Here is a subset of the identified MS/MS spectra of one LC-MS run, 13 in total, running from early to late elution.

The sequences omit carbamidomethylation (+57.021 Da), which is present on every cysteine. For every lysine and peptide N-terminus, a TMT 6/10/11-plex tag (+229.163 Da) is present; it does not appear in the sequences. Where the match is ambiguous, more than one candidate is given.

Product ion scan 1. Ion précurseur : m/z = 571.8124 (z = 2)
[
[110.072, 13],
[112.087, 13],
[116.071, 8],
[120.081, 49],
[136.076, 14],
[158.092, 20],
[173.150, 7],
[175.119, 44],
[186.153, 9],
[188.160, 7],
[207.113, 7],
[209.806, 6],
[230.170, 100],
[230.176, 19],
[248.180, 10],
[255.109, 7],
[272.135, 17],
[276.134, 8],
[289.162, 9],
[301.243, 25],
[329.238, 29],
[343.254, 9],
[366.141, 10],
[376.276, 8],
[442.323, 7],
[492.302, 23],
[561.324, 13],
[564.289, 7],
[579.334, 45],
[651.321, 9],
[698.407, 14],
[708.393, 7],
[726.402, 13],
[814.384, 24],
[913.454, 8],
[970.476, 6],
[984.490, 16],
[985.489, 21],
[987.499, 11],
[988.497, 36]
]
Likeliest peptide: VYSFQNR
Estimated probability: 0.99
Modifications: only the fixed ones
Intensity explained: 68%
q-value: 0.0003
Order taken from the database: none
Peaks accounted for:
* 112.087 = immonium R-17
* 120.081 = immonium F
* 136.076 = immonium Y
* 158.092 = y1-17
* 175.119 = y1
* 230.170 = cleaved tag
* 272.135 = y2-17
* 276.134 = internal-FQ
* 289.162 = y2
* 301.243 = a1
* 329.238 = b1
* 492.302 = b2
* 561.324 = b3-18
* 564.289 = y4
* 579.334 = b3
* 651.321 = y5
* 698.407 = a4
* 708.393 = b4-18
* 726.402 = b4
* 814.384 = y6

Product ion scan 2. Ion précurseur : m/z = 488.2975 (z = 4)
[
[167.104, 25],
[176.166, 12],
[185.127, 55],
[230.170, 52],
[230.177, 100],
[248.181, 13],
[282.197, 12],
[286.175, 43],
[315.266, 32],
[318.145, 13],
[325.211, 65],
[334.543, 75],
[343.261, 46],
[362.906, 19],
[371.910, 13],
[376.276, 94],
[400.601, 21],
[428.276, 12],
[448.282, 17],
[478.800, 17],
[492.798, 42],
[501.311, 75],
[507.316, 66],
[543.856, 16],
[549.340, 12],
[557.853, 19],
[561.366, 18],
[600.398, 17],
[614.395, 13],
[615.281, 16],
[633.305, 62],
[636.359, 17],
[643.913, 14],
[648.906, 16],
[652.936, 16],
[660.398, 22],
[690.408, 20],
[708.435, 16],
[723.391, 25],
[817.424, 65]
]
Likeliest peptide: KREEILSEMK
Estimated probability: 0.99
Modifications: only the fixed ones
Intensity explained: 40%
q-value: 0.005
Source protein: APOBEC1 complementation factor (A1CF, Q9NQ94)
Taxon: Homo sapiens
Order taken from the database: K1-E4
Peaks accounted for:
* 230.170 = cleaved tag
* 334.543 = b4(3+)
* 376.276 = y1
* 428.276 = b3-17(2+)
* 492.798 = b4-17(2+)
* 501.311 = b4(2+)
* 507.316 = y2
* 549.340 = b5-17(2+)
* 557.853 = b5(2+)
* 614.395 = b6(2+)
* 636.359 = y3
* 648.906 = b7-18(2+)
* 723.391 = y4

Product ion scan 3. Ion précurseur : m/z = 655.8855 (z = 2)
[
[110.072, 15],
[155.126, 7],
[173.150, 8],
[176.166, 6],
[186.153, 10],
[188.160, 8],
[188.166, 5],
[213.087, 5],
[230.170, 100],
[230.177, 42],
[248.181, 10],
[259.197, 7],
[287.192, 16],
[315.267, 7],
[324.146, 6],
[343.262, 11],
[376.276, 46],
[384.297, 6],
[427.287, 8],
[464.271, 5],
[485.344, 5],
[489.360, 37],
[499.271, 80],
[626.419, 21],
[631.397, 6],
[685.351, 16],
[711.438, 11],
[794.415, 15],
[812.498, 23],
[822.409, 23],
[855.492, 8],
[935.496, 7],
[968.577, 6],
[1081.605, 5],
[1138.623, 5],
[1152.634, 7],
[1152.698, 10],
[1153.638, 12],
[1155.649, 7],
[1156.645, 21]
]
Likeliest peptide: GPDWHLK
Estimated probability: 0.99
Modifications: only the fixed ones
Intensity explained: 64%
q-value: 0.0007
Source protein: Neuroblast differentiation-associated protein AHNAK (AHNAK, Q09666)
Taxon: Homo sapiens
Order taken from the database: none
Peaks accounted for:
* 110.072 = immonium H
* 213.087 = internal-PD
* 230.170 = cleaved tag
* 259.197 = a1
* 287.192 = b1
* 324.146 = internal-WH
* 376.276 = y1
* 464.271 = y5(2+)
* 489.360 = y2
* 499.271 = b3
* 626.419 = y3
* 685.351 = b4
* 794.415 = a5
* 812.498 = y4
* 822.409 = b5
* 935.496 = b6

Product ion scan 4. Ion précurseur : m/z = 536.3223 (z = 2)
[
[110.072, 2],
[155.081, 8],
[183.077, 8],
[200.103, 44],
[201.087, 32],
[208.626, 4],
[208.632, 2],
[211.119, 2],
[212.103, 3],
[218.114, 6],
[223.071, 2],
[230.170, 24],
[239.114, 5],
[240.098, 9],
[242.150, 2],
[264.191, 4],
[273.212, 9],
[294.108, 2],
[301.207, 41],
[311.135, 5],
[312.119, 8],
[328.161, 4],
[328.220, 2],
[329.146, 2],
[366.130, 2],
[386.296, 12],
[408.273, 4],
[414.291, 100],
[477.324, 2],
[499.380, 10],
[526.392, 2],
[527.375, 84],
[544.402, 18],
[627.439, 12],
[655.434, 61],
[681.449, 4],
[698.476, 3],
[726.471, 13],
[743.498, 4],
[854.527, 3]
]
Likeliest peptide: ALLQAQQA
Estimated probability: 0.99
Modifications: only the fixed ones
Intensity explained: 82%
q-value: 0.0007
Source protein: Argininosuccinate lyase (ASL, P04424)
Taxon: Homo sapiens
Order taken from the database: Q7-A8
Peaks accounted for:
* 200.103 = y2-18
* 201.087 = y2-17
* 218.114 = y2
* 230.170 = cleaved tag
* 242.150 = internal-LQ
* 273.212 = a1
* 301.207 = b1
* 328.161 = y3-18
* 329.146 = y3-17
* 386.296 = a2
* 414.291 = b2
* 499.380 = a3
* 527.375 = b3
* 627.439 = a4
* 655.434 = b4
* 698.476 = a5
* 726.471 = b5
* 854.527 = b6

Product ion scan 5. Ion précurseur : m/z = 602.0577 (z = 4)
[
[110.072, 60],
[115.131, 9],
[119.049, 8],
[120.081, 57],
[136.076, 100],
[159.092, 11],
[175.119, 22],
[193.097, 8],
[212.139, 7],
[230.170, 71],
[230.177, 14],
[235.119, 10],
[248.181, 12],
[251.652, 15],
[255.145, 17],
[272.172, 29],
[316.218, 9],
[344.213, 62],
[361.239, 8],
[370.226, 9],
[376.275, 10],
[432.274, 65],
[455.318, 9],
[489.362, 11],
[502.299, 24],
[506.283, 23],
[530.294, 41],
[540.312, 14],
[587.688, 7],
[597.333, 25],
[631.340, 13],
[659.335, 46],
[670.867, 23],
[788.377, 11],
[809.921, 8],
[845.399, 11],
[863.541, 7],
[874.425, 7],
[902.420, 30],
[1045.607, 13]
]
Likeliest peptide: NWEEGGYFNTDKPHPR
Estimated probability: 0.99
Modifications: only the fixed ones
Intensity explained: 85%
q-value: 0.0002
Source protein: Fatty acid CoA ligase Acsl3 (ACSL3, O95573)
Taxon: Homo sapiens
Order taken from the database: T10-D11, P13-H14
Peaks accounted for:
* 110.072 = immonium H
* 120.081 = immonium F
* 136.076 = immonium Y
* 159.092 = immonium W
* 175.119 = y1
* 230.170 = cleaved tag
* 235.119 = internal-PH
* 255.145 = y2-17
* 272.172 = y2
* 316.218 = a1
* 344.213 = b1
* 432.274 = y5(2+)
* 455.318 = internal-KP
* 502.299 = a2
* 506.283 = y4
* 530.294 = b2
* 540.312 = y7(2+)
* 597.333 = y8(2+)
* 631.340 = a3
* 659.335 = b3
* 670.867 = y9(2+)
* 788.377 = b4
* 845.399 = b5
* 863.541 = y5
* 874.425 = a6
* 902.420 = b6

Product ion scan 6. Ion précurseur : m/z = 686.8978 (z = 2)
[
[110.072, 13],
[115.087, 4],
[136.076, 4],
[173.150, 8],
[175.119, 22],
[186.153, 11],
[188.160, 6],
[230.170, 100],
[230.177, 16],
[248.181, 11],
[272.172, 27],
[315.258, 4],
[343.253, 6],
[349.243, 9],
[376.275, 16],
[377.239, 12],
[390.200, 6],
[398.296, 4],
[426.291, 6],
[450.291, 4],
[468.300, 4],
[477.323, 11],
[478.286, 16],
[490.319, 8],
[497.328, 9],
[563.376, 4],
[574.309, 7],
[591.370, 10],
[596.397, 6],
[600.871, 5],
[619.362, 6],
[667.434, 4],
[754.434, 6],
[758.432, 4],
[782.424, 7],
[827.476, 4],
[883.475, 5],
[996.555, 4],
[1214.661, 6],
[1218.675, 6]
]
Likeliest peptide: FTLYENK
Estimated probability: 0.99
Modifications: only the fixed ones
Intensity explained: 50%
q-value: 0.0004
Source protein: DNA-directed RNA polymerase I subunit RPA49 (POLR1E, Q9GZS1)
Taxon: Homo sapiens
Order taken from the database: none
Peaks accounted for:
* 136.076 = immonium Y
* 230.170 = cleaved tag
* 349.243 = a1
* 376.275 = y1
* 377.239 = b1
* 450.291 = a2
* 478.286 = b2
* 490.319 = y2
* 563.376 = a3
* 591.370 = b3
* 619.362 = y3
* 754.434 = b4
* 782.424 = y4
* 883.475 = b5
* 996.555 = y6

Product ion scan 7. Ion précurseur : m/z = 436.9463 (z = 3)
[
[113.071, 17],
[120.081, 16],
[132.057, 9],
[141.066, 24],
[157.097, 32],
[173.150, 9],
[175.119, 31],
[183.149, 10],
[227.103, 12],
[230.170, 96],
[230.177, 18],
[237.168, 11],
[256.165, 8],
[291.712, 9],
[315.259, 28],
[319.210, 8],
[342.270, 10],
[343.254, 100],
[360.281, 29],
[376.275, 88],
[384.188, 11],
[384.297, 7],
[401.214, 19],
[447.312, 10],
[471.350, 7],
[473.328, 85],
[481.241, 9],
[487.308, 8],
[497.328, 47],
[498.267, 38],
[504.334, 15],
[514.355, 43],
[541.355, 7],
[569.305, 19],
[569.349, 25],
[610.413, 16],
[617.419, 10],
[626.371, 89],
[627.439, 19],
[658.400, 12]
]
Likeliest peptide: LPEGPLPK
Estimated probability: 0.90
Modifications: only the fixed ones
Intensity explained: 51%
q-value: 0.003
Source protein: Protein AHNAK2 (AHNAK2, Q8IVF2)
Taxon: Homo sapiens
Order taken from the database: P2-E3, P5-L6
Peaks accounted for:
* 227.103 = internal-PE
* 230.170 = cleaved tag
* 237.168 = y2(2+)
* 315.259 = a1
* 343.254 = b1
* 376.275 = y1
* 473.328 = y2
* 541.355 = a3
* 569.349 = b3
* 626.371 = b4

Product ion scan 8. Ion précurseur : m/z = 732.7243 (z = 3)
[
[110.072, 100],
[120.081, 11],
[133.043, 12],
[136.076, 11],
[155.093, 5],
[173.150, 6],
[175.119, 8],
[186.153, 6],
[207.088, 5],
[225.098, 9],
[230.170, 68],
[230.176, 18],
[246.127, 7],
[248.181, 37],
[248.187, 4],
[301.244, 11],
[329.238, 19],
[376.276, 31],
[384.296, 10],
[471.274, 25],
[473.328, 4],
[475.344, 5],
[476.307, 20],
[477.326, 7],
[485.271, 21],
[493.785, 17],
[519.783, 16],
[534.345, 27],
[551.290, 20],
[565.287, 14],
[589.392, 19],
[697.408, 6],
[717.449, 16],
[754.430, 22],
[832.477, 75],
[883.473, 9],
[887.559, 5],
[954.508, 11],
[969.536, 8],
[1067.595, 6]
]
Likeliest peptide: VFLQDHCLAEGYGTK
Estimated probability: 0.99
Modifications: only the fixed ones
Intensity explained: 72%
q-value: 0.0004
Source protein: NF-kappa-B-repressing factor (NKRF, O15226)
Taxon: Homo sapiens
Order taken from the database: none
Peaks accounted for:
* 110.072 = immonium H
* 120.081 = immonium F
* 133.043 = immonium C(cam)
* 136.076 = immonium Y
* 230.170 = cleaved tag
* 301.244 = a1
* 329.238 = b1
* 376.276 = y1
* 476.307 = b2
* 477.326 = y2
* 485.271 = b6(2+)
* 534.345 = y3
* 565.287 = b7(2+)
* 589.392 = b3
* 697.408 = y4
* 717.449 = b4
* 754.430 = y5
* 832.477 = b5
* 883.473 = y6
* 954.508 = y7
* 969.536 = b6
* 1067.595 = y8

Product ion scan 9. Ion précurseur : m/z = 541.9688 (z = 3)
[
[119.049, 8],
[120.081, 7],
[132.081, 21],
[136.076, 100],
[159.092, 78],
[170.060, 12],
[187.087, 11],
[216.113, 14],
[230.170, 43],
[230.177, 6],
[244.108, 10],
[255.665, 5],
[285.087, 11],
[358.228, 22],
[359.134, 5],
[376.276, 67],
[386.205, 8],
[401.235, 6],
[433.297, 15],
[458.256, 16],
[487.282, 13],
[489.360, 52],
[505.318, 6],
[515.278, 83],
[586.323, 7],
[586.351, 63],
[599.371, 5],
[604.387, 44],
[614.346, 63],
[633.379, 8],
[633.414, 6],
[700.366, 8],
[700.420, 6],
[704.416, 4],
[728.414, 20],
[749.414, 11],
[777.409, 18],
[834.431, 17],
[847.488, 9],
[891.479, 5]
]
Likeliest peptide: GNGGVYGWDLK
Estimated probability: 0.99
Modifications: only the fixed ones
Intensity explained: 78%
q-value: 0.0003
Source protein: Dolichol-phosphate mannosyltransferase subunit 1 (DPM1, O60762)
Taxon: Homo sapiens
Order taken from the database: G1-N2
Peaks accounted for:
* 136.076 = immonium Y
* 159.092 = immonium W
* 216.113 = internal-GW-28
* 230.170 = cleaved tag
* 244.108 = internal-GW
* 359.134 = internal-GWD
* 376.276 = y1
* 401.235 = b2
* 458.256 = b3
* 487.282 = a4
* 489.360 = y2
* 515.278 = b4
* 586.351 = a5
* 604.387 = y3
* 614.346 = b5
* 749.414 = a6
* 777.409 = b6
* 834.431 = b7
* 847.488 = y5
Likely interfering peptide: LQAGEYVSLGK, 3+, precursor 541.66. Ions: y2 433.297, b4 599.371, y4 633.414, b5 728.414, b6 891.479

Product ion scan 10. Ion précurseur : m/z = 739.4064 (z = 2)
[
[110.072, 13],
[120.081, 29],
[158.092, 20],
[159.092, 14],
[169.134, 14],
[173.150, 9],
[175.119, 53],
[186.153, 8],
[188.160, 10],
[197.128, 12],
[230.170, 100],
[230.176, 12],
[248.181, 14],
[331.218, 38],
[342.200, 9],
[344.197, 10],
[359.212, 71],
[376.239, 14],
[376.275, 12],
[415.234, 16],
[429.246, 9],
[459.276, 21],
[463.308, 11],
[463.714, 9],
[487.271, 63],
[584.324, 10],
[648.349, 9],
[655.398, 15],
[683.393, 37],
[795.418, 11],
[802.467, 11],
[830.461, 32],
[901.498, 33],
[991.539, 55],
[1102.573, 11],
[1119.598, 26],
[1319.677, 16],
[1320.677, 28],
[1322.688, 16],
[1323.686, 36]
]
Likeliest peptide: EQPVFAMTGLR
Estimated probability: 0.99
Modifications: only the fixed ones
Intensity explained: 75%
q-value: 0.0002
Source protein: Acylglycerol kinase, mitochondrial (AGK, Q53H12)
Taxon: Homo sapiens
Order taken from the database: M7-L10
Peaks accounted for:
* 120.081 = immonium F
* 158.092 = y1-17
* 169.134 = internal-PV-28
* 175.119 = y1
* 197.128 = internal-PV
* 230.170 = cleaved tag
* 331.218 = a1
* 344.197 = internal-PVF
* 359.212 = b1
* 415.234 = internal-PVFA
* 429.246 = y4-17
* 459.276 = a2
* 487.271 = b2
* 584.324 = b3
* 648.349 = y6
* 655.398 = a4
* 683.393 = b4
* 795.418 = y7
* 802.467 = a5
* 830.461 = b5
* 901.498 = b6
* 991.539 = y9
* 1102.573 = y10-17
* 1119.598 = y10

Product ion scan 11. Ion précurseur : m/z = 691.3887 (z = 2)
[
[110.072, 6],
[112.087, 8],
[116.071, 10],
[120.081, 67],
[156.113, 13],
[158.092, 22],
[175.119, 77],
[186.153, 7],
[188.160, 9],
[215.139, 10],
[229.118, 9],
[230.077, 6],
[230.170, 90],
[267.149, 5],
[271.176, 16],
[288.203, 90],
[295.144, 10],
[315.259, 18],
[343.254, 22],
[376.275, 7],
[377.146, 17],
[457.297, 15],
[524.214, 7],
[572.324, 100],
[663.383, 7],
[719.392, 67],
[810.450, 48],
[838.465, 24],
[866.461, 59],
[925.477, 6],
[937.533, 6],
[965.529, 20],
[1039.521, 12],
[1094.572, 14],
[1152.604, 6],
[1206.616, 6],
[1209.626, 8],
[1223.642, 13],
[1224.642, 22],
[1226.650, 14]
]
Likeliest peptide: LNDFFVEIR
Estimated probability: 0.99
Modifications: only the fixed ones
Intensity explained: 87%
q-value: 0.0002
Source protein: UDP-glucuronosyltransferase 2A3 (UGT2A3, Q6UWM9)
Taxon: Homo sapiens
Order taken from the database: none
Peaks accounted for:
* 112.087 = immonium R-17
* 120.081 = immonium F
* 158.092 = y1-17
* 175.119 = y1
* 229.118 = internal-VE
* 230.077 = internal-ND
* 230.170 = cleaved tag
* 267.149 = internal-FF-28
* 271.176 = y2-17
* 288.203 = y2
* 295.144 = internal-FF
* 315.259 = a1
* 343.254 = b1
* 377.146 = internal-NDF
* 457.297 = b2
* 524.214 = internal-NDFF
* 572.324 = b3
* 663.383 = y5
* 719.392 = b4
* 810.450 = y6
* 838.465 = a5
* 866.461 = b5
* 925.477 = y7
* 937.533 = a6
* 965.529 = b6
* 1039.521 = y8
* 1094.572 = b7

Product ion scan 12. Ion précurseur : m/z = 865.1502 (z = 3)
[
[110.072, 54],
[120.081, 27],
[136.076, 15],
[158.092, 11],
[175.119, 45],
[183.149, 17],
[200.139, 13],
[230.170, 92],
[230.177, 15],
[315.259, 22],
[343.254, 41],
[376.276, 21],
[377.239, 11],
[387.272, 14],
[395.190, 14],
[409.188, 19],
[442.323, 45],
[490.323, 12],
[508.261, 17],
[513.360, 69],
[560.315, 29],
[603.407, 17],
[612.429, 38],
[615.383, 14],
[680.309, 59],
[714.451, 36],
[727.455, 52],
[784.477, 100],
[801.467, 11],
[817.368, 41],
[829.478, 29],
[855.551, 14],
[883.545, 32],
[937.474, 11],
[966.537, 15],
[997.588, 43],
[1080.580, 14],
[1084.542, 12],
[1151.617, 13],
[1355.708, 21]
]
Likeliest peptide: IVAVDGVNIQGFANHDVVEVLR
Estimated probability: 0.99
Modifications: only the fixed ones
Intensity explained: 72%
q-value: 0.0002
Source protein: InaD-like protein (PATJ, Q8NI35)
Taxon: Homo sapiens
Order taken from the database: I9-Q10, G11-F12, V18-E19, V20-L21
Peaks accounted for:
* 110.072 = immonium H
* 120.081 = immonium F
* 158.092 = y1-17
* 175.119 = y1
* 230.170 = cleaved tag
* 315.259 = a1
* 343.254 = b1
* 387.272 = y3
* 442.323 = b2
* 513.360 = b3
* 612.429 = b4
* 615.383 = y5
* 714.451 = y6
* 727.455 = b5
* 784.477 = b6
* 829.478 = y7
* 855.551 = a7
* 883.545 = b7
* 966.537 = y8
* 997.588 = b8
* 1080.580 = y9
* 1151.617 = y10
* 1355.708 = y12

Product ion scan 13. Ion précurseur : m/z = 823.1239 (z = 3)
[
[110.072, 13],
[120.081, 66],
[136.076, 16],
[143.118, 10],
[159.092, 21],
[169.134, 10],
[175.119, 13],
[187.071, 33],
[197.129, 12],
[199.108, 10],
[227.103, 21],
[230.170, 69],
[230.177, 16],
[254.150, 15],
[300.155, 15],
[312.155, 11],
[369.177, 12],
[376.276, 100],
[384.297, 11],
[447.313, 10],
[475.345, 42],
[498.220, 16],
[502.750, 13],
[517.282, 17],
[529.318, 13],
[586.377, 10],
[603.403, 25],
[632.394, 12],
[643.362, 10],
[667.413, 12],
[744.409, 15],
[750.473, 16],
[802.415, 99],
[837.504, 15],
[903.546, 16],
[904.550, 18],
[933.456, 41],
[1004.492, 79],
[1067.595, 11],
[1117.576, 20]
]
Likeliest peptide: EGTIGDMAILGITESFQVK
Estimated probability: 0.99
Modifications: only the fixed ones
Intensity explained: 62%
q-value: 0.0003
Source protein: T-complex protein 1 subunit beta (CCT2, P78371)
Taxon: Homo sapiens
Order taken from the database: E1-T3, I4-D6, L10-I12, T13-E14
Peaks accounted for:
* 120.081 = immonium F
* 230.170 = cleaved tag
* 376.276 = y1
* 475.345 = y2
* 517.282 = b3
* 586.377 = y3-17
* 603.403 = y3
* 750.473 = y4
* 802.415 = b6
* 837.504 = y5
* 933.456 = b7
* 1004.492 = b8
* 1067.595 = y7
* 1117.576 = b9

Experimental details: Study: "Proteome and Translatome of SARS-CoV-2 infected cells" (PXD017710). The sample was taken from Homo sapiens. Conditions of this sample: run type: fraction series; material: cells; fraction: 5. The sample was digested using trypsin. Instrument = Q Exactive HF; fragmentation = HCD.